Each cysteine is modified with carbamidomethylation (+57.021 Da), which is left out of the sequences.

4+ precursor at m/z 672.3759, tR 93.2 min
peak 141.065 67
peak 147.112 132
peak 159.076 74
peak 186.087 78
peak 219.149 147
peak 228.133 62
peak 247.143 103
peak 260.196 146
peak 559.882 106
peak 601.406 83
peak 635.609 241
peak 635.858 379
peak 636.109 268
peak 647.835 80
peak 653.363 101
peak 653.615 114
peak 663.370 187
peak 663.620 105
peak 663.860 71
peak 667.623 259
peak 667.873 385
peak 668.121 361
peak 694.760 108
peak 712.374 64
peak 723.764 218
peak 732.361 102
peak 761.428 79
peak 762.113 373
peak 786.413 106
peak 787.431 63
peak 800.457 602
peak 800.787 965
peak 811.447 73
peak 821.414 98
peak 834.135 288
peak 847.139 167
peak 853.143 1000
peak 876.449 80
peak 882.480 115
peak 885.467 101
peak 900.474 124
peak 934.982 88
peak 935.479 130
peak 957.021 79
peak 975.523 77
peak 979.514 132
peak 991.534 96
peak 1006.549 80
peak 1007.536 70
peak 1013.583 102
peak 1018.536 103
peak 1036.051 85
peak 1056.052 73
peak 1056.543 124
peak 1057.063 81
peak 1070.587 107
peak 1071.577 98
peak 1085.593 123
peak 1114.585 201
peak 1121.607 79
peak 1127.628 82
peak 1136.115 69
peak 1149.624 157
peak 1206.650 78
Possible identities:
1) GAGTDDSTLVRIVVTRSEIDLVQIK as its M+1 isotope: 0.90
Modified residues: none; Formula: C115H201N33O40; Matched intensity: 48%; Backbone bonds with an ion: 9 of 24; Protein's organism: Homo sapiens
Ion assignments: 147.112 (y1) | 186.087 (b3) | 260.196 (y2) | 667.623 (p-H2O++++) | 667.873 (p-NH3++++) | 668.121 (p-NH3++++ isotope) | 694.760 (y18+++) | 723.764 (y19+++) | 762.113 (y20+++) | 800.457 (y21+++) | 800.787 (y21+++ isotope) | 834.135 (y22+++) | 853.143 (y23+++) | 1149.624 (b22++)

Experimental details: The origin of the sample is Homo sapiens. Sample conditions: strain: NB4; material: cells; medium: RPMI-1640; method: label-free nanoLC-MS/MS, Q Exactive, Top10 HCD. Proteolysis: trypsin. How were the ions fragmented? By HCD.